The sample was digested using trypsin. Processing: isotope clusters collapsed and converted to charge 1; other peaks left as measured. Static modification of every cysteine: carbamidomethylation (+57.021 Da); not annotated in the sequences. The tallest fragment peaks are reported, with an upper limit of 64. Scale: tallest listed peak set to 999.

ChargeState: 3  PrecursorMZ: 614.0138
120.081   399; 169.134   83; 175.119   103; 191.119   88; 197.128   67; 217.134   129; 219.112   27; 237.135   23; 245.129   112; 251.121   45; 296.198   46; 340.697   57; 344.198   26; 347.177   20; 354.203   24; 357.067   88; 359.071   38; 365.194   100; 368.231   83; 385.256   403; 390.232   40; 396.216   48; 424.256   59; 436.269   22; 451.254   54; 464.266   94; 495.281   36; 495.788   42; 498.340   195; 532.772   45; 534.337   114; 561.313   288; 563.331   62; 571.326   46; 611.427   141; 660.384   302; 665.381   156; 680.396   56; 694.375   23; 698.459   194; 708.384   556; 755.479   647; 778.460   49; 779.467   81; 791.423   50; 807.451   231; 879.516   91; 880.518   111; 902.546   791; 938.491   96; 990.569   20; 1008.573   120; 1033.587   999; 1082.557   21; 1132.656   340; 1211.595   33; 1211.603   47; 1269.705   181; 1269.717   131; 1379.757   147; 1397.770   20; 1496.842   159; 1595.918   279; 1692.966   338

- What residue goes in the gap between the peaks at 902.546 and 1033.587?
  With a residue mass of 131.040, methionine (M) matches the gap of 131.041.

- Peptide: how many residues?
  16 amino acid residues.

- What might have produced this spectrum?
  FPVVQHVMFGSLLPIR - 99%

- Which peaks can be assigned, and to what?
    120.081 Imm-F
  169.134 internal PV-CO
  175.119 y1
  197.128 internal PV
  217.134 a2
  237.135 internal HV
  245.129 b2
  296.198 internal PVV
  344.198 b3
  365.194 internal VQH
  368.231 y3-NH3
  385.256 y3
  424.256 internal PVVQ
  464.266 internal VVQH
  498.340 y4
  561.313 internal PVVQH
  571.326 b5
  611.427 y5
  660.384 internal PVVQHV
  698.459 y6
  708.384 b6
  755.479 y7
  807.451 b7
  902.546 y8
  938.491 b8
  1033.587 y9
  1132.656 y10
  1211.603 b11-H2O
  1269.717 y11
  1379.757 y12-H2O
  1397.770 y12
  1496.842 y13
  1595.918 y14
  1692.966 y15

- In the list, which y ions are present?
  y1, y3, y4, y5, y6, y7, y8, y9, y10, y11, y12, y13, y14 and y15.